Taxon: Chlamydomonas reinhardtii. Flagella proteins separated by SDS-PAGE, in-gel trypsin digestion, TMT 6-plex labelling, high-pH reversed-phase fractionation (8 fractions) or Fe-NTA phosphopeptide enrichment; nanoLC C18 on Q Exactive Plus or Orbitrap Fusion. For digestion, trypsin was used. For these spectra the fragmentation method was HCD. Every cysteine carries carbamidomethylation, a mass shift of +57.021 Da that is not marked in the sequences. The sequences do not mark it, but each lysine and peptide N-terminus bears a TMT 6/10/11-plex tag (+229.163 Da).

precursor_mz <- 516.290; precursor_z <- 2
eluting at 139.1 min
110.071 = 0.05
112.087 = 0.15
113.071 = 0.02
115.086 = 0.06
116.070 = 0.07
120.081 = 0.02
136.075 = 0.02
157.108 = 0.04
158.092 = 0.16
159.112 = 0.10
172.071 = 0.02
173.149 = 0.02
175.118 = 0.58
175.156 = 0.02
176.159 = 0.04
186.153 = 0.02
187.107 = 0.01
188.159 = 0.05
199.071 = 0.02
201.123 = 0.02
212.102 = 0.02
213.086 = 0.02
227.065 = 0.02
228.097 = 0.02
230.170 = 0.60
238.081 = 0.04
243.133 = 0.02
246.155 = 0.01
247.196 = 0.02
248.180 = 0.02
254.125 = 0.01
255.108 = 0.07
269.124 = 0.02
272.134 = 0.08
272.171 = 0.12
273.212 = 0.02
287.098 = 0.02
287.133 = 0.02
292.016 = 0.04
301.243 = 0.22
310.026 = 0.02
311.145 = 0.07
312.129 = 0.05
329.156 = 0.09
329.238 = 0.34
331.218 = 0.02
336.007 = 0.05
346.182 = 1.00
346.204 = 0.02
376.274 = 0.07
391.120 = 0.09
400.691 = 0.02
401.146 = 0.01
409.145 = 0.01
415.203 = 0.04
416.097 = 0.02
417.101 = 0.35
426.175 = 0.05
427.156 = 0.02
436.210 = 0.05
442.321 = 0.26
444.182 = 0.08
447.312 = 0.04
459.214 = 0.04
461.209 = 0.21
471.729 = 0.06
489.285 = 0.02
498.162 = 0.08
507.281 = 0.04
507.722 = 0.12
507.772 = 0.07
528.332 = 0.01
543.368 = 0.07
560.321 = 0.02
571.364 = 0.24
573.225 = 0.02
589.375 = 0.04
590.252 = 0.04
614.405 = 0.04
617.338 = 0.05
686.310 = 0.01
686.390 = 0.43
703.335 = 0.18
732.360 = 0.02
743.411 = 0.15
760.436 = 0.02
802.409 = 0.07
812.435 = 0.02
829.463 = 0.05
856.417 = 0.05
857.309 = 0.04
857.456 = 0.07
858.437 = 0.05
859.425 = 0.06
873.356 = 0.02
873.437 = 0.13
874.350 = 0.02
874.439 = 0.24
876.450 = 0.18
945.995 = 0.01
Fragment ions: 175.118 y1+; 346.182 y3+; 461.209 y4+; 590.252 y5+; 703.335 y6+; 329.238 b1+; 442.321 b2+; 571.364 b3+; 686.390 b4+; 743.411 b5+; 857.456 b6+; 157.108 y1-H2O+; 158.092 y1-NH3+; 272.134 y2-NH3+; 329.156 y3-NH3+; 444.182 y4-NH3+; 573.225 y5-NH3+; 686.310 y6-NH3+; 301.243 a1+; 543.368 a3+; 829.463 a6+; 507.281 precursor-H2O++; 507.772 precursor-NH3++; 172.071 internal GN; 243.133 internal LE; 287.098 internal N(+0.98)GN; 112.087 immonium R-NH3; 230.170 whole tag
Ranking: {"VLEN(+0.98)GNR": 0.99}
Calculated mass: 1030.5610 Da; Backbone bonds with an ion: 6 of 6; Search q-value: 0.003; Observed mass: 1030.565 Da; Residues the ladder does not order: none